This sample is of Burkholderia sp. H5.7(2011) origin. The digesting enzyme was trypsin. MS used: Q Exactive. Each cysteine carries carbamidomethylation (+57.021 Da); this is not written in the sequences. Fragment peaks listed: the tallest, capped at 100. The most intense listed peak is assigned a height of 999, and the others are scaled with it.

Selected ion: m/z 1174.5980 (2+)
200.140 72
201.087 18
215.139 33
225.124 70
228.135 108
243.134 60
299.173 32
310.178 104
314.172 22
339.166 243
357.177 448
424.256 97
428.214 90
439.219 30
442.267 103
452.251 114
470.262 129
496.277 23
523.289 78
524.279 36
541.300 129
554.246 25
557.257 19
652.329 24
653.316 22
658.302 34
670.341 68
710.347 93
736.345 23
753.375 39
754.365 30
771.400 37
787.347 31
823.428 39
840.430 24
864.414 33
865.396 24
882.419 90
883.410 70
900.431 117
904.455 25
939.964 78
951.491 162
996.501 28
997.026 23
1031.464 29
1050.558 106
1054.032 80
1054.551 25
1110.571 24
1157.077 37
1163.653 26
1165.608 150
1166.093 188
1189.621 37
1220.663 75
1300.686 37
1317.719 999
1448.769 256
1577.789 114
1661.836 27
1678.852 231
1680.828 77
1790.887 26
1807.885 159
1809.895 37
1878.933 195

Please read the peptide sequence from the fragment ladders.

Precursor m/z 1174.5980 at 2+ works out to 2347.181 Da neutral mass.

y ions, from the C-terminus, starting at water plus a proton (19.018):
y2 310.178: +291.160 = a gap that could be K + Y
y3 439.219: +129.041 = E
y4 554.246: +115.027 = D
y5 710.347: +156.101 = R
y6 823.428: +113.081 = L/I
y7 951.491: +128.063 = Q
y8 1050.558: +99.067 = V
y9 1163.653: +113.095 = L/I
y10 1220.663: +57.010 = G
y11 1317.719: +97.056 = P
y12 1448.769: +131.050 = M
y14 1678.852: +230.083 = a gap that could be E + T
y15 1807.885: +129.033 = E
y16 1878.933: +71.048 = A
Step from the final y ion to the whole peptide (MH+): 469.26 = residues not identified by this step

b ladder (N-terminus first), start = proton (1.007):
b2 243.134: +242.127 = a gap that could be E + L/I, or K + N
b3 357.177: +114.043 = N
b4 470.262: +113.085 = L/I
b5 541.300: +71.038 = A
b6 670.341: +129.041 = E
b8 900.431: +230.090 = a gap that could be E + T, or M + V
b9 1031.464: +131.033 = M

These singly charged ions give only part of the sequence: {242.127}NLAE{230.090}MPGLVQLRDE{291.160}. L is written for L/I.

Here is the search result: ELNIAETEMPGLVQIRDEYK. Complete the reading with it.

242.127: EL, 242.127 by calculation
230.090: TE, 230.090 by calculation
291.160: YK, 291.158 by calculation
Calculated mass 2347.173 Da; observed 2347.181 Da.

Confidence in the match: almost certain
Peak identities: 310.178: y2, 439.219: y3, 554.246: y4, 710.347: y5, 823.428: y6, 951.491: y7, 1050.558: y8, 1163.653: y9, 1220.663: y10, 1317.719: y11, 1448.769: y12, 1577.789: y13, 1678.852: y14, 1807.885: y15, 904.455: y15^2+, 1878.933: y16, 939.964: y16^2+, 996.501: y17^2+, 243.134: b2, 357.177: b3, 470.262: b4, 541.300: b5, 670.341: b6, 900.431: b8, 1031.464: b9, 1300.686: y11-NH3, 1661.836: y14-NH3, 1790.887: y15-NH3, 225.124: b2-H2O, 339.166: b3-H2O, 452.251: b4-H2O, 523.289: b5-H2O, 524.279: b5-NH3, 652.329: b6-H2O, 653.316: b6-NH3, 753.375: b7-H2O, 754.365: b7-NH3, 882.419: b8-H2O, 883.410: b8-NH3, 215.139: a2, 442.267: a4, 1166.093: precursor-NH3^2+, 200.140: internal LN-CO, 201.087: internal AE, 228.135: internal LN, 299.173: internal NIA, 314.172: internal IAE, 428.214: internal NIAE